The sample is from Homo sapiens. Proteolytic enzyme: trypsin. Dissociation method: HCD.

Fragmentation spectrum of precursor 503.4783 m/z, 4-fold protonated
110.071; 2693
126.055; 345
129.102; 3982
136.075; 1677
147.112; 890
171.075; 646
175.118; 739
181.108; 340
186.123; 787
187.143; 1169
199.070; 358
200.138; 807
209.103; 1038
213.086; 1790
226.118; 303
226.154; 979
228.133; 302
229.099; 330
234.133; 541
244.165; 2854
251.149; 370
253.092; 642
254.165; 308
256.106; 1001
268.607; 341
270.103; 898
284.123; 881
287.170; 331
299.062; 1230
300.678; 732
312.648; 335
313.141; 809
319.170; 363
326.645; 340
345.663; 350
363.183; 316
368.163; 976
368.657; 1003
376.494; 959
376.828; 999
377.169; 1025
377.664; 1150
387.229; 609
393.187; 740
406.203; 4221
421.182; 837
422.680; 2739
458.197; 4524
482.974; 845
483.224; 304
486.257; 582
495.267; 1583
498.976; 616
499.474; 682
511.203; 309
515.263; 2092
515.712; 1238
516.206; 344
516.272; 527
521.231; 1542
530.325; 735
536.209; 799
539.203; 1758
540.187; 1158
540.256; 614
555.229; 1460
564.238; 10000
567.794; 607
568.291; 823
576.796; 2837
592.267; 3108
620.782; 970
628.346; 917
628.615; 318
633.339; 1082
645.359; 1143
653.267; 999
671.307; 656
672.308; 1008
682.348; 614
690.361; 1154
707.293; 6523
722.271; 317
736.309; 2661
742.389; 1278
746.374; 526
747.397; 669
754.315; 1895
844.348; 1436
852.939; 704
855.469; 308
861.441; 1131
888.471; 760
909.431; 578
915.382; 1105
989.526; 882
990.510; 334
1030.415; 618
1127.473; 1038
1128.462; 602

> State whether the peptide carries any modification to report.
Yes, oxidation on M4.

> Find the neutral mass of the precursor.
Result 2009.884 Da; calc: (m/z − 1.00728) × 4.

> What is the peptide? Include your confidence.
QSGM[Oxidation]HLTLPDAHDADSGSR
Conf.: 0.99

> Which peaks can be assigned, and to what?
110.071 = imm H, 175.118 = y1, 181.108 = int(AH-CO), 199.070 = b2-NH3, 209.103 = int(AH), 213.086 = int(PD), 251.149 = int(HL), 253.092 = int(HD), 270.103 = b5-H2O++, 284.123 = int(PDA), 319.170 = y3, 326.645 = b6-H2O++, 376.494 = y11+++, 376.828 = y11+++ iso1, 377.169 = b7-H2O++, 377.664 = b7-NH3++, 406.203 = y4, 421.182 = int(PDAH), 422.680 = y8++, 458.197 = y9++, 498.976 = precursor-H2O++++, 515.712 = y10++, 521.231 = y5, 536.209 = int(PDAHD), 539.203 = b5-H2O, 540.187 = b5-NH3, 555.229 = y11-H2O++, 564.238 = y11++, 592.267 = y6, 620.782 = y12++, 653.267 = b6-NH3, 671.307 = y13++, 707.293 = y7, 754.315 = b7-NH3, 844.348 = y8, 915.382 = y9, 1030.415 = y10, 1127.473 = y11

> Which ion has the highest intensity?
m/z 564.238 is assigned as y11++, that is, the last 11 residues (PDAHDADSGSR), charge 2+.

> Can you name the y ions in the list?
y1, y3, y4, y5, y6, y7, y8, y9, y10, y11, y12 and y13.